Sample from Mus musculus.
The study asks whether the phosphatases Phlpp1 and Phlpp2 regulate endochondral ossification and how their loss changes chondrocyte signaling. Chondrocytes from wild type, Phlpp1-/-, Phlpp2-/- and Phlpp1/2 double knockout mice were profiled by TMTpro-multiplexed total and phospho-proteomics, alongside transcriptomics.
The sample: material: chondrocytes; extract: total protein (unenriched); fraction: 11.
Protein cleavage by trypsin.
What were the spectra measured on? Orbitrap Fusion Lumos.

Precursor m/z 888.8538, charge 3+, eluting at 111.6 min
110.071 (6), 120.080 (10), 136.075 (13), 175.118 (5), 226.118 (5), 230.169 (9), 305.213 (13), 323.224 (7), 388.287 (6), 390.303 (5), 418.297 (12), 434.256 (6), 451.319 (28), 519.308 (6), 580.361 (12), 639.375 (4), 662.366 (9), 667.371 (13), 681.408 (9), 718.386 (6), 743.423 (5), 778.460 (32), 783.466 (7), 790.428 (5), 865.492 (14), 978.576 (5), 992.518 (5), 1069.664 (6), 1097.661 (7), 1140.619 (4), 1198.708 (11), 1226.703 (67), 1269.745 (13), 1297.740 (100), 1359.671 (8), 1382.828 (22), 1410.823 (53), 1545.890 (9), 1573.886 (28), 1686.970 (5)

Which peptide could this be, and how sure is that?
* (+304.21)-REPIPSLEAIYLLSPTEK(+304.21) | 99%

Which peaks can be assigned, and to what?
Imm-Y at 136.075, tag ion at 305.213, y(1) at 451.319, y(2) at 580.361, y(3) at 681.408, y(4) at 778.460, b(4)-NH3 at 783.466, y(5) at 865.492, y(6) at 978.576, a(7) at 1069.664, b(7) at 1097.661, a(8) at 1198.708, b(8) at 1226.703, a(9) at 1269.745, b(9) at 1297.740, a(10) at 1382.828, b(10) at 1410.823, a(11) at 1545.890, b(11) at 1573.886, b(12) at 1686.970

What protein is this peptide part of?
Syntaxin-binding protein 2 (Stxbp2, Q64324), residues 65 to 82.

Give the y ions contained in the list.
y1, y2, y3, y4, y5 and y6.